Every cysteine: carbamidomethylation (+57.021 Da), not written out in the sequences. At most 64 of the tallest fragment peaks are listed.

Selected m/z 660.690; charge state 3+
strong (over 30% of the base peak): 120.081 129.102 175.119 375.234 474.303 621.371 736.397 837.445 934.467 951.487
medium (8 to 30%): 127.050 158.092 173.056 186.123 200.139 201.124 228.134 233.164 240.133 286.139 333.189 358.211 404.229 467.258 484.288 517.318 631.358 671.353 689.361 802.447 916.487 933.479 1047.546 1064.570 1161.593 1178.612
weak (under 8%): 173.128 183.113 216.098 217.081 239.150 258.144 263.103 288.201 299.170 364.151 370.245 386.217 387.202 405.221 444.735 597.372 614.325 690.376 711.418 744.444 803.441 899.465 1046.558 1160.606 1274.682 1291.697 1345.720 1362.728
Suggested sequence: GDLFGKALNLNTDFVSLR
P(correct): 99%
Other contenders: none found
PTMs: none
Formula: C89H142N24O27
Theoretical neutral mass: 1979.0476 Da
Cleavages seen: 14 of 17
Order not fixed by the main ion series: G1-D2, F4-K6
Marked peaks:
175.119	y1
288.201	y2
375.234	y3
474.303	y4
621.371	y5
736.397	y6
837.445	y7
951.487	y8
1064.570	y9
1178.612	y10
1291.697	y11
1362.728	y12
173.056	b2
286.139	b3
689.361	b7
802.447	b8
916.487	b9
158.092	y1-NH3
358.211	y3-NH3
933.479	y8-H2O
934.467	y8-NH3
1046.558	y9-H2O
1047.546	y9-NH3
1160.606	y10-H2O
1161.593	y10-NH3
1274.682	y11-NH3
1345.720	y12-NH3
671.353	b7-H2O
899.465	b9-NH3
614.325	b12-NH3++
258.144	a3
173.128	int. SL-CO
183.113	int. SL-H2O
186.123	int. GK
200.139	int. KA
201.124	int. SL
216.098	int. NT
217.081	int. TD
228.134	int. LN
263.103	int. DF
299.170	int. ALN
333.189	int. FGK
364.151	int. TDF
370.245	int. GKAL
404.229	int. FGKA
120.081	imm F

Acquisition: Conditions of this sample: run type: standard. Fragmentation was done with HCD. Origin: chemical peptide synthesis.